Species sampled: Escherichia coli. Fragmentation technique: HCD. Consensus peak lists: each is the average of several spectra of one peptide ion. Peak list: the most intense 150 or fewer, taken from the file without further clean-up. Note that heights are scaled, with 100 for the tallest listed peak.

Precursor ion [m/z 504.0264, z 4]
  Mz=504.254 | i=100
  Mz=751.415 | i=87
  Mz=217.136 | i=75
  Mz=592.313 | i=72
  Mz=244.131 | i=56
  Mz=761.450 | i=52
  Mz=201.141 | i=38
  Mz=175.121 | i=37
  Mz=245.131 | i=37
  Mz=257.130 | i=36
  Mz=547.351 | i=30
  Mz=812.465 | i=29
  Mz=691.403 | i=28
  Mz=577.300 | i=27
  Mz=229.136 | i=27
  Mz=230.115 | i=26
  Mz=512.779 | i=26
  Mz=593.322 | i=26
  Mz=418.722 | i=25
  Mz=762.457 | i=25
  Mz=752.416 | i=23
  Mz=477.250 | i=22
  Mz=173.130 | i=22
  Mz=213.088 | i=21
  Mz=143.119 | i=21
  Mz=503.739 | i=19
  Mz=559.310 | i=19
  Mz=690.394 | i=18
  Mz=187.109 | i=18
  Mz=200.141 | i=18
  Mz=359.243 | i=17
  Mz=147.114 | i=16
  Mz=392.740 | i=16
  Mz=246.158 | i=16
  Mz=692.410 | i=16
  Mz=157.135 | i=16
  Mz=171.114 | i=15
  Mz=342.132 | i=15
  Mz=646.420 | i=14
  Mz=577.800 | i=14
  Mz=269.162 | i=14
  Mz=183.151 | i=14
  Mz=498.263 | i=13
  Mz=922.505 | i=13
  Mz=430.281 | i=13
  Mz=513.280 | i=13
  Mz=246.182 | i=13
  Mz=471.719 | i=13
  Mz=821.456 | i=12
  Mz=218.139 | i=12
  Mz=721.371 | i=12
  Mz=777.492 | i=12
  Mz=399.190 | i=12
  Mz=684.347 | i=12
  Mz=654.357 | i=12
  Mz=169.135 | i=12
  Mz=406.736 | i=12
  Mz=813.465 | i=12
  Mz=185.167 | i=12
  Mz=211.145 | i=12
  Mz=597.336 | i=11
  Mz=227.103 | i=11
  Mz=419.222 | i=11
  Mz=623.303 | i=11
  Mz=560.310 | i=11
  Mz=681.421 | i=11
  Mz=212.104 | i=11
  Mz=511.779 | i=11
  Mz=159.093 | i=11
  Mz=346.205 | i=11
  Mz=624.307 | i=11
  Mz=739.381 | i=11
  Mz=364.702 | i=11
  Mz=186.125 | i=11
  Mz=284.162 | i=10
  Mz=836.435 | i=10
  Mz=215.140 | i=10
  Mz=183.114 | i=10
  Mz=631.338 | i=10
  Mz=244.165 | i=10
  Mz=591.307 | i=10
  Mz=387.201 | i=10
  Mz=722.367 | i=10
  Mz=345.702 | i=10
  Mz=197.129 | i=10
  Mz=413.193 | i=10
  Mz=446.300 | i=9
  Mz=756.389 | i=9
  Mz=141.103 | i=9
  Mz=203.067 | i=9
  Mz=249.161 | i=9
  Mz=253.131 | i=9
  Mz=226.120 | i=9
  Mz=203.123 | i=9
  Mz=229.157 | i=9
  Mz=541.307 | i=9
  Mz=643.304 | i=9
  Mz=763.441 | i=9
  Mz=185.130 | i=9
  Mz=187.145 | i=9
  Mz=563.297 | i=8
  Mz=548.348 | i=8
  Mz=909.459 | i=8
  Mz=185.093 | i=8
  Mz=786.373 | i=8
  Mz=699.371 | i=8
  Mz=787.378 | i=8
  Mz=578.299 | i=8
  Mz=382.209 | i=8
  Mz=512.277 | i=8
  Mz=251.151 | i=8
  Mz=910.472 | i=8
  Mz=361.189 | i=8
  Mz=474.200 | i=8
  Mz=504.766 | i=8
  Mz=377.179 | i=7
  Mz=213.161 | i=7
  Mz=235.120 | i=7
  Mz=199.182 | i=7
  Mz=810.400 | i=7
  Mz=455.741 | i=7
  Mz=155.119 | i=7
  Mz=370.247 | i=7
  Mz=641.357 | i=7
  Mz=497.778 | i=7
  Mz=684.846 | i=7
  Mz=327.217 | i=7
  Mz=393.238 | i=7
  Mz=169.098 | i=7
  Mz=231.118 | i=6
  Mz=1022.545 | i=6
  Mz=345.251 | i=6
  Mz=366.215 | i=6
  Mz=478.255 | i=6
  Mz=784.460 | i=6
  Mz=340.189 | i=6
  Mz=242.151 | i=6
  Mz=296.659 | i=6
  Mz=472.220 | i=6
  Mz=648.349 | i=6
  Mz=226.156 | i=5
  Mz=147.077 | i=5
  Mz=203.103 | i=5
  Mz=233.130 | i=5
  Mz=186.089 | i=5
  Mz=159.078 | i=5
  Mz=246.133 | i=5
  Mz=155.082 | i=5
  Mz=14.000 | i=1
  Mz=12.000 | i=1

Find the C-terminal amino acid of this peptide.
The residue is lysine (K).

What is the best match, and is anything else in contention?
RKPWIMPDEVDVTTVVK 99%

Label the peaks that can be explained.
147.11: y1
159.09: imm(W)
173.13: y3^2
215.14: y4-NH3^2
229.16: y2-NH3
246.18: y2
342.13: int PDE
345.25: y3
406.74: b6^2
446.30: y4
512.78: b8^2
513.28: b8^2+i
547.35: y5
548.35: y5+i
577.30: b9^2
577.80: b9^2+i
578.30: b9^2+2i
592.31: y11-H2O^2
646.42: y6
681.42: b5
684.35: b11^2
684.85: b11^2+i
761.45: y7
762.46: y7+i
812.47: b6
813.47: b6+i

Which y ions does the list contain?
y1, y2, y3, y4, y5, y6 and y7.

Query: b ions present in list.
b5, b6, b8, b9 and b11.

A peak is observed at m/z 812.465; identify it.
The ion at m/z 812.465 is b6, corresponding to the first 6 residues (RKPWIM), charge 1+.